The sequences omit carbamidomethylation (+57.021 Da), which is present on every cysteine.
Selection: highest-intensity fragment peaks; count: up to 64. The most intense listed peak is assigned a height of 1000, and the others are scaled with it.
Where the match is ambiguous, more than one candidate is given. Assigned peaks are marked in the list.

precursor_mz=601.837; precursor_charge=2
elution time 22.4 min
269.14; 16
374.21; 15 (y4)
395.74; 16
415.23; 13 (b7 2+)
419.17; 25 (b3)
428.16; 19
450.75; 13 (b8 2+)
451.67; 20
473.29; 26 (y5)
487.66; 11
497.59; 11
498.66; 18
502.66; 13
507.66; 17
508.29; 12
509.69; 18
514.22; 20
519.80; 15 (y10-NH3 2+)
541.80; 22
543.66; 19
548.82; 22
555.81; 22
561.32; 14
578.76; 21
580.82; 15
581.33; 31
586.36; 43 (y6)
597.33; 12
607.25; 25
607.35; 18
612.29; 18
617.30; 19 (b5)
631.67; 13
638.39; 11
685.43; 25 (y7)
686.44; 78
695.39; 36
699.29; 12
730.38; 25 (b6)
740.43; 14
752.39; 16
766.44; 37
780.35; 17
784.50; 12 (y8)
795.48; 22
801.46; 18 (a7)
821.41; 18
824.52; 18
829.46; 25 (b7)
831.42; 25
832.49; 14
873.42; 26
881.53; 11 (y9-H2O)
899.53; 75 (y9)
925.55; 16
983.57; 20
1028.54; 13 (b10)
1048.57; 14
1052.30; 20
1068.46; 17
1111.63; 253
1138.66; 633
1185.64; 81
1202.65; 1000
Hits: {"M[Oxidation]RDVVIVAAGR": "fairly confident, 90%"}
Modified residues: oxidation on M1
Theoretical neutral mass: 1201.6601 Da
Explained intensity: 12%
Bonds covered: 8 of 10
Residues the ladder does not order: M1-R2, A9-G10

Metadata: The protease here was trypsin. The experiment used timsTOF Pro as its mass spectrometer.